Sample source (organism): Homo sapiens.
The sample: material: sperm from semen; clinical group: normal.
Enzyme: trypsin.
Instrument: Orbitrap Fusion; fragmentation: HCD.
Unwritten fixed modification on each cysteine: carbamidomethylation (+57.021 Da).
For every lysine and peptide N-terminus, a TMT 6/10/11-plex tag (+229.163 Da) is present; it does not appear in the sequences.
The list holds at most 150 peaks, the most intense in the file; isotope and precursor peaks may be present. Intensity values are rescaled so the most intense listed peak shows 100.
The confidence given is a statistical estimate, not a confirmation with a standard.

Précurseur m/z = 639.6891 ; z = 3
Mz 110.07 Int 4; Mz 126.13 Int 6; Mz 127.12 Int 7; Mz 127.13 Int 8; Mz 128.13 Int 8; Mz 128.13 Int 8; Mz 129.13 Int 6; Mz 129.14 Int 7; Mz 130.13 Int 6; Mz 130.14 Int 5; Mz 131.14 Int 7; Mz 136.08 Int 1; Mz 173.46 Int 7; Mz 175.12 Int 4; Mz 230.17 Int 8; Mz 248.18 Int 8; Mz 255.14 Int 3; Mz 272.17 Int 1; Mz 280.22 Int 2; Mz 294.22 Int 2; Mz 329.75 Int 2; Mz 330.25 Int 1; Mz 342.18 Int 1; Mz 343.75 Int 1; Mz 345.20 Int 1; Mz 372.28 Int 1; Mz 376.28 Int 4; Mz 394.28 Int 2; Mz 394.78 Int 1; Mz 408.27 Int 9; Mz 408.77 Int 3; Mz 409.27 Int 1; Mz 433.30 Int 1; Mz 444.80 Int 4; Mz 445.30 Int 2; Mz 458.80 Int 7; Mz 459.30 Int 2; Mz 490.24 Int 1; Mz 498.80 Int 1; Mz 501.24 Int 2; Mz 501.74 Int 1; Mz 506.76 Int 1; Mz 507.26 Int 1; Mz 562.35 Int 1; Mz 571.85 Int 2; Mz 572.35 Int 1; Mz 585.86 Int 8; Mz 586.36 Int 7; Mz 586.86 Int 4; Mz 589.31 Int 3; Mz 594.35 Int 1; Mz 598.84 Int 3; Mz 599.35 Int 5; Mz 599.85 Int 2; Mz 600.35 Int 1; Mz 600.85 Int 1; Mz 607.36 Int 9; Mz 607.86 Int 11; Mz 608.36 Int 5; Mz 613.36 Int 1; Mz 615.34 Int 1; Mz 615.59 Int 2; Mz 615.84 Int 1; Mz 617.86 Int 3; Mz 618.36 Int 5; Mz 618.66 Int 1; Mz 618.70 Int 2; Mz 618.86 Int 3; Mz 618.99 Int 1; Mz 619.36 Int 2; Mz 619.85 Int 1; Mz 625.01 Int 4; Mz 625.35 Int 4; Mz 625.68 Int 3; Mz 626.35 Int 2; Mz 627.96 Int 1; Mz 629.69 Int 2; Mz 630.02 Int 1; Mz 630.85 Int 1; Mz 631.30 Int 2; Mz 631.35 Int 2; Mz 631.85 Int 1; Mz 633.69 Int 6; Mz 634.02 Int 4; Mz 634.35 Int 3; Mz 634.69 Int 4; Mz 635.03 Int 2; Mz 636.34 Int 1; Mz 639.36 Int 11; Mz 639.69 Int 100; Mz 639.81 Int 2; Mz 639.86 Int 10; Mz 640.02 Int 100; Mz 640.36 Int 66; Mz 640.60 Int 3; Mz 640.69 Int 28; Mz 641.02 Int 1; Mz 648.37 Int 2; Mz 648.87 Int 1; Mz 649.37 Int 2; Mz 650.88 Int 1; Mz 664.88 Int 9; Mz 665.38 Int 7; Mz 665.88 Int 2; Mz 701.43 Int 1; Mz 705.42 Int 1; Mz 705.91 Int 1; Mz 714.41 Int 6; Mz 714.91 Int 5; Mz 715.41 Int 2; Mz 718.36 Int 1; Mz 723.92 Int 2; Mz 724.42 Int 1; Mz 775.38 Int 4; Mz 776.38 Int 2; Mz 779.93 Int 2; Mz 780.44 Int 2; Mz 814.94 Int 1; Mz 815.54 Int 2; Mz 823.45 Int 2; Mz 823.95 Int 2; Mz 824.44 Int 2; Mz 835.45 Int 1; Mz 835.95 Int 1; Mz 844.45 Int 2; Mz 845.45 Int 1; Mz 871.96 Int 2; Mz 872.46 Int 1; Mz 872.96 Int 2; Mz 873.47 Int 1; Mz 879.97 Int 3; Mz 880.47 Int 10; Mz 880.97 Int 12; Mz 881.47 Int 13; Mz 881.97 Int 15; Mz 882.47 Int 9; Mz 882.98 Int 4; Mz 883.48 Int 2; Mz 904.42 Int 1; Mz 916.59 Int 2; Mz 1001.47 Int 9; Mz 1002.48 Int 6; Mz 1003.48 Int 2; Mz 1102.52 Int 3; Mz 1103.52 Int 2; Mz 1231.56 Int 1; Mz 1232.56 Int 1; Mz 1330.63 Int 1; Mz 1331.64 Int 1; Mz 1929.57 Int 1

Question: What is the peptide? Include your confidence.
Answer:
1. KVETPEGEVMSPR (0.99)

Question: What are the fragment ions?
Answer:
126.13  reporter ion
127.12  reporter ion
127.13  reporter ion
128.13  reporter ion
128.13  reporter ion
129.13  reporter ion
129.14  reporter ion
130.13  reporter ion
130.14  reporter ion
131.14  reporter ion
175.12  y1+
230.17  tag ion
255.14  y2-NH3+
272.17  y2+
294.22  b1++
342.18  y3-NH3+
343.75  b2++
408.27  b3++
408.77  b3++ isotope
409.27  b3++ 2nd isotope
458.80  b4++
459.30  b4++ isotope
490.24  y4+
501.24  y9++
501.74  y9++ isotope
571.85  b6++
572.35  b6++ isotope
589.31  y5+
633.69  precursor-H2O+++
634.02  precursor-H2O+++ isotope
634.35  precursor-H2O+++ 2nd isotope
639.69  precursor+++
640.02  precursor+++ isotope
640.36  precursor+++ 2nd isotope
640.69  precursor+++ 3rd isotope
664.88  b8++
665.38  b8++ isotope
665.88  b8++ 2nd isotope
714.41  b9++
714.91  b9++ isotope
715.41  b9++ 2nd isotope
718.36  y6+
775.38  y7+
776.38  y7+ isotope
779.93  b10++
780.44  b10++ isotope
814.94  b11-NH3++
815.54  b3+
823.45  b11++
823.95  b11++ isotope
824.44  b11++ 2nd isotope
904.42  y8+
916.59  b4+
1001.47  y9+
1002.48  y9+ isotope
1003.48  y9+ 2nd isotope
1102.52  y10+
1103.52  y10+ isotope
1231.56  y11+
1232.56  y11+ isotope
1330.63  y12+
1331.64  y12+ isotope

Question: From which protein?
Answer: Coiled-coil domain-containing protein 180 (CCDC180, Q9P1Z9), residues 98 to 110.

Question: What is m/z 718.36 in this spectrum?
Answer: The signal at m/z 718.36 is annotated y6+: the last 6 residues (EVMSPR), charge 1+.

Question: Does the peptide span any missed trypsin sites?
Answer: No cut occurred after K1, so the count is 1.

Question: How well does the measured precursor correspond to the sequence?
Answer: With a calculated m/z of 639.6887, the error comes to +0.6 ppm.